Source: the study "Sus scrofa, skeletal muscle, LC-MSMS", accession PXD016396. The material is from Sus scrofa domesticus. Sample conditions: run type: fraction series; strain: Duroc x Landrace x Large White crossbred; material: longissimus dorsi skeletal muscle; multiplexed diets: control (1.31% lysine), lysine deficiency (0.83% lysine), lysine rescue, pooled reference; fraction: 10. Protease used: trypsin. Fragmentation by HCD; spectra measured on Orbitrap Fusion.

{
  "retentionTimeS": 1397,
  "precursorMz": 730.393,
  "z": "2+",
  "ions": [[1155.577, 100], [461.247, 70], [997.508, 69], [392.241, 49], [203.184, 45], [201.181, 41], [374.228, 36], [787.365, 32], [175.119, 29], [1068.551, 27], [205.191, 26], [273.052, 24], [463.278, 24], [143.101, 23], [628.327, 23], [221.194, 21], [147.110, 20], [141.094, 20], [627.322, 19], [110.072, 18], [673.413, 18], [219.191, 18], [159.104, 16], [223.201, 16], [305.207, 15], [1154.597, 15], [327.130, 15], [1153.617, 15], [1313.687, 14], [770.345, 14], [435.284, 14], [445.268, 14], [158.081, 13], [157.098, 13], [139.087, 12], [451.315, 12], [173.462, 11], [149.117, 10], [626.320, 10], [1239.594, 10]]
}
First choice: (itraq8)-SAPLPNDSQAR
Match confidence: 99%
Alternative assignments: none close
Modified residues: an iTRAQ 8-plex tag on the N-terminus | Elemental formula: C54[13C]7H102N19[15N]O21 | Cleavages seen: 5 of 10 | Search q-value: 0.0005 | Measured neutral mass: 1458.771 Da | Residues the ladder does not order: P3-L4, P5-D7, S8-A10
Ion assignments:
175.12 y1 +R
461.25 y4 +SQA
787.37 y7 +PND
997.51 y9 +PL
1068.55 y10 +A
392.24 b1 +(itraq8)-S
463.28 b2 +A
673.41 b4 +PL
770.35 y7-NH3
445.27 b2-H2O
435.28 a2
327.13 internal-PND